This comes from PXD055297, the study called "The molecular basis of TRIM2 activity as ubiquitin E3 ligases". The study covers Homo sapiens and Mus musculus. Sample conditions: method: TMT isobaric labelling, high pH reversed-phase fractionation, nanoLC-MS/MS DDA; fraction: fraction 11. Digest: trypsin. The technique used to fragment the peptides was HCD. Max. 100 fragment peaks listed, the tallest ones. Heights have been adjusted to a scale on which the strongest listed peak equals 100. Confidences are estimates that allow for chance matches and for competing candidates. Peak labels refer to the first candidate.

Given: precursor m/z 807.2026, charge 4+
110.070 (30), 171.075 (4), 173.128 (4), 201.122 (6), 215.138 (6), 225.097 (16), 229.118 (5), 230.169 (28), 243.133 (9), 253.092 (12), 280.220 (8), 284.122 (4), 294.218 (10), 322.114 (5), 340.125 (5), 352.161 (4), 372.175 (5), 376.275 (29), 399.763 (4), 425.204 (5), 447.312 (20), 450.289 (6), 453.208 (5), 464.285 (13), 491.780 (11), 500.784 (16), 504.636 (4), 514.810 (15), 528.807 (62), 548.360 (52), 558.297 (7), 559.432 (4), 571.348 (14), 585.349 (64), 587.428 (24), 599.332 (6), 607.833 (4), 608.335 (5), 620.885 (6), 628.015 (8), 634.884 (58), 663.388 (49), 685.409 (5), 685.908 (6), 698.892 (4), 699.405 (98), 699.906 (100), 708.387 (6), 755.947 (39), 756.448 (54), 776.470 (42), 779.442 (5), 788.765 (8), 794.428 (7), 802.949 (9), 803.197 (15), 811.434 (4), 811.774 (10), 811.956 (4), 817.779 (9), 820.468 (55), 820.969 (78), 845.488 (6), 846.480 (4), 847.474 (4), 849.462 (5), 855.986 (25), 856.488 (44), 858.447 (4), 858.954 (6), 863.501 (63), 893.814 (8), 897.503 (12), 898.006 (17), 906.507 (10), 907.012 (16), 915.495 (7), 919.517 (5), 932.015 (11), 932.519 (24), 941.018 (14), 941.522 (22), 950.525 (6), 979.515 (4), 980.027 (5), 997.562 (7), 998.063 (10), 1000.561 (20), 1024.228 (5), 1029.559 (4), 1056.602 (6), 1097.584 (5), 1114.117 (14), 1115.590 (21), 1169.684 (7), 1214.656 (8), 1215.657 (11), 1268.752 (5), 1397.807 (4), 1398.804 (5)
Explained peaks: {"y_1": 376.275, "y_2": 447.312, "y_3": 548.360, "y_4": 663.388, "y_5": 776.470, "y_6": 863.501, "y_7": 1000.561, "y_7^2": 500.784, "y_8": 1115.590, "y_8^2": 558.297, "y_9": 1214.656, "y_9^2": 607.833, "y_14^2": 858.447, "y_16^2": 979.515, "b_1": 587.428, "b_1^2": 294.218, "b_3^2": 399.763, "b_4^2": 464.285, "b_5": 1056.602, "b_5^2": 528.807, "b_6": 1169.684, "b_6^2": 585.349, "b_7": 1268.752, "b_7^2": 634.884, "b_8": 1397.807, "b_8^2": 699.405, "b_9^2": 755.947, "b_10^2": 820.468, "b_11^2": 855.986, "b_12^2": 906.507, "y_6-H2O": 845.488, "y_6-NH3": 846.480, "y_7-H2O^2": 491.780, "y_8-H2O": 1097.584, "b_10-NH3^2": 811.956, "b_11-NH3^2": 847.474, "b_12-H2O^2": 897.503, "b_13-H2O^2": 941.018, "b_14-H2O^2": 997.562, "b_14-NH3^2": 998.063, "a_1": 559.432, "p-NH3^4": 802.949, "int(SI-CO)": 173.128, "int(SI)": 201.122, "int(EL-CO)": 215.138, "int(HS)": 225.097, "int(VE)": 229.118, "int(EL)": 243.133, "int(DH)": 253.092, "int(DHS-H2O)": 322.114, "int(DHS)": 340.125, "int(VDH)": 352.161, "int(EEL)": 372.175, "int(DHSL)": 453.208, "imm(H)": 110.070, "tag ion": 230.169, "y_9^2 M+1": 608.335, "b_8^2 M+1": 699.906, "b_9^2 M+1": 756.448, "p-NH3^4 M+1": 803.197, "b_10^2 M+1": 820.969, "b_11^2 M+1": 856.488, "y_14^2 M+1": 858.954, "b_12-H2O^2 M+1": 898.006, "b_12^2 M+1": 907.012, "b_13-H2O^2 M+1": 941.522, "y_9 M+1": 1215.657, "b_8 M+1": 1398.804}
Candidate sequences:
* [TMT6plex]-K[TMT6plex]PNEELVELEATSIVDHSLDTAK[TMT6plex], 0.99
Modifications: a TMT 6/10/11-plex tag on the N-terminus, a TMT 6/10/11-plex tag on K1 and a TMT 6/10/11-plex tag on K23 | Calculated monoisotopic mass: 3224.7749 Da | Precursor mass error: +2.0 ppm | Intensity explained: 86% | Protein: Protoheme IX farnesyltransferase, mitochondrial (Cox10, Q8CFY5) | Residues: 112-134 | Residues whose order the peaks leave open: P2-N3, S13-I14